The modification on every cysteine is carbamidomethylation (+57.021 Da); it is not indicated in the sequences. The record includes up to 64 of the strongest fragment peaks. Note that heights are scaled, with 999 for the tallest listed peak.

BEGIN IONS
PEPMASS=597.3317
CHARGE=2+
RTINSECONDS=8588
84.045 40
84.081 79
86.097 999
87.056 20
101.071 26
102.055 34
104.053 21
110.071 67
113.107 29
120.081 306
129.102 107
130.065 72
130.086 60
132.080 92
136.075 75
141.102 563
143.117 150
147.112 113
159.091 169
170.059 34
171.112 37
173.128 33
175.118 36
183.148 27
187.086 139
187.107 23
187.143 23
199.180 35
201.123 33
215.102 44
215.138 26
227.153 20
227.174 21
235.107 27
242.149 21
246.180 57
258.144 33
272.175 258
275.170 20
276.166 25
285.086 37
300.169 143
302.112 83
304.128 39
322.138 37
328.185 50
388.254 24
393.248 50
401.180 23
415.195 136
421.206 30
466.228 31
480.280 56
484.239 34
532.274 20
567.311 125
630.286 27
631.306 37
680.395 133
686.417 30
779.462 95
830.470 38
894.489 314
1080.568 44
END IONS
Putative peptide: LWDVISSFVK
Confidence: 99%
Modifications: none
Chemical formula: C58H88N12O15
Calculated mass: 1192.6492 Da
Precursor error: -0.3 ppm
Bonds covered: 9 of 9
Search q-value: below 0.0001
Taxon: Sparus aurata
Precursor neutral mass: 1192.649 Da
Residues whose order the peaks leave open: none
Identified fragments:
ion	m/z
Imm-L/I	86.097
y8	894.489
Imm-F	120.081
a2	272.175
Imm-W	159.091
b2	300.169
b3	415.195
y6	680.395
y5	567.311
y1	147.112
y1-H2O	129.102
y7	779.462
internal-WD	302.112
Imm-K-NH3	84.081
y1-NH3	130.086
y2	246.180
y4	480.280
internal-DVI	328.185
y3	393.248
y9	1080.568
internal-DV	215.102
internal-SSF-H2O	304.128
internal-SSF	322.138
internal-IS	201.123
internal-IS-CO	173.128
internal-SSFV	421.206
internal-SF	235.107
internal-WDV	401.180
internal-DV-CO	187.107
y9-NH3^2	532.274

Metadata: Biological source: Sparus aurata. Sample conditions: material: skin mucus; treatment: hypoxia. Cleavage enzyme: trypsin. The mass spectrometer was Q Exactive.